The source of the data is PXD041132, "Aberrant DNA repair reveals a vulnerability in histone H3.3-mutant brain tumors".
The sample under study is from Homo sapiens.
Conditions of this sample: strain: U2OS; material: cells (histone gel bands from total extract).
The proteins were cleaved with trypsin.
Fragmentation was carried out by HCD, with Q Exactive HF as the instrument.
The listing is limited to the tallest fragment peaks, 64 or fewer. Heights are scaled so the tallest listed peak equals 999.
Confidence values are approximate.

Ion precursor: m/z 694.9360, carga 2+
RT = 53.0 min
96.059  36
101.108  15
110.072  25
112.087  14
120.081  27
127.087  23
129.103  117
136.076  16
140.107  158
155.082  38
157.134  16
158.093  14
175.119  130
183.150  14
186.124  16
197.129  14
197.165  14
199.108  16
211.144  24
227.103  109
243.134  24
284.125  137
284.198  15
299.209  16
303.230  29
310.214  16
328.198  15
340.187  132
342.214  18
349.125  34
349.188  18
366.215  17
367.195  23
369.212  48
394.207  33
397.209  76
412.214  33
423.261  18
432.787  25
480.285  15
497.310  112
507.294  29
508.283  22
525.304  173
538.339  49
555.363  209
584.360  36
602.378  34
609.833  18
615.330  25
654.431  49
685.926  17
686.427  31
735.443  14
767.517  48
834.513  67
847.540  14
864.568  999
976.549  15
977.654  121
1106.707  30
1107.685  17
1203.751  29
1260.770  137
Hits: {"KGPELPLVPVK(+56.03)R": "very likely"}
Cleavages seen: 8 of 11
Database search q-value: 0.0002
Protein: U5 small nuclear ribonucleoprotein 40 kDa protein (SNRNP40, Q96DI7)
Protein's organism: Homo sapiens
Precursor neutral mass: 1387.857 Da
Order not fixed by the main ion series: P3-E4, P9-K11
Fragment matches:
864.57,y7
555.36,y4
525.30,b5
284.13,int. GPE
1260.77,y11
340.19,int. PEL
175.12,y1
977.65,y8
497.31,a5
227.10,int. PE
397.21,int. GPEL
834.51,b8
538.34,y4-NH3
654.43,y5
767.52,y6
155.08,int. GP
602.38,y10++
394.21,b4-H2O
686.43,parent-NH3++
1203.75,y10
507.29,b5-H2O
432.79,y7++
211.14,int. LP
243.13,int. EL
127.09,int. GP-CO
508.28,b5-NH3
342.21,y2-NH3
685.93,parent-H2O++
310.21,int. PLV
186.12,b2
199.11,int. PE-CO
101.11,a1
284.20,int. VK(+56.03)
197.13,int. VP
112.09,immonium R-NH3
847.54,y7-NH3
183.15,int. LP-CO
735.44,b7
158.09,y1-NH3